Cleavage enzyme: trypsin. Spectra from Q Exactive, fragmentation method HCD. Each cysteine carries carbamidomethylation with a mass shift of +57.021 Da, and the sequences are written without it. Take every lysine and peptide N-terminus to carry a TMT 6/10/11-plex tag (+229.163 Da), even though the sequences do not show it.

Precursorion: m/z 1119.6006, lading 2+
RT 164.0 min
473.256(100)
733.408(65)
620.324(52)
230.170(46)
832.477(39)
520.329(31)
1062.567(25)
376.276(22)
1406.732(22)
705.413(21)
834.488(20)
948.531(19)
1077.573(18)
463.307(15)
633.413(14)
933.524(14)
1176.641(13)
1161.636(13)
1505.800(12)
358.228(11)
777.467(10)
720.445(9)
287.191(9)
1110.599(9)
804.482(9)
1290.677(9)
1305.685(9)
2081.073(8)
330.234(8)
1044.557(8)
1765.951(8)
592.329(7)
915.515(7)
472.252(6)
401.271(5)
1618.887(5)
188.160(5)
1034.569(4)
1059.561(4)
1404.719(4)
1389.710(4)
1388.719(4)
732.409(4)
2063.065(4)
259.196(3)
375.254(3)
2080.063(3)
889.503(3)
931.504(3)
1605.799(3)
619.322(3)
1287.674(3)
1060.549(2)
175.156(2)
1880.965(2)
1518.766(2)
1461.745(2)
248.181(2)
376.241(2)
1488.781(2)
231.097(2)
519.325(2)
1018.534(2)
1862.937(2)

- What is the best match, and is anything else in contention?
  GADFLVTEVENGGSLGSK (0.99)

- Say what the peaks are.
  * 376.28 = y1
* 463.31 = y2
* 520.33 = y3
* 633.41 = y4
* 720.45 = y5
* 777.47 = y6
* 834.49 = y7
* 948.53 = y8
* 1077.57 = y9
* 1176.64 = y10
* 1305.69 = y11
* 1406.73 = y12
* 1505.80 = y13
* 1618.89 = y14
* 1765.95 = y15
* 1880.97 = y16
* 287.19 = b1
* 358.23 = b2
* 473.26 = b3
* 620.32 = b4
* 733.41 = b5
* 832.48 = b6
* 933.52 = b7
* 1062.57 = b8
* 1161.64 = b9
* 1290.68 = b10
* 1404.72 = b11
* 1461.75 = b12
* 1518.77 = b13
* 1605.80 = b14
* 1862.94 = b17
* 931.50 = y8-NH3
* 1059.56 = y9-H2O
* 1060.55 = y9-NH3
* 1287.67 = y11-H2O
* 1388.72 = y12-H2O
* 1389.71 = y12-NH3
* 1488.78 = y13-NH3
* 915.52 = b7-H2O
* 1044.56 = b8-H2O
* 259.20 = a1
* 330.23 = a2
* 592.33 = a4
* 705.41 = a5
* 804.48 = a6
* 1034.57 = a8
* 1110.60 = p-H2O 2+
* 231.10 = internal TE
* 230.17 = whole tag

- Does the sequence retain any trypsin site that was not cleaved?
  Count: 0.

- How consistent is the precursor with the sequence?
  We calculate m/z 1119.6045, so the error is -3.5 ppm.

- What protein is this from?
  Pyruvate kinase PKM (PKM, P14618), residues 189 to 206.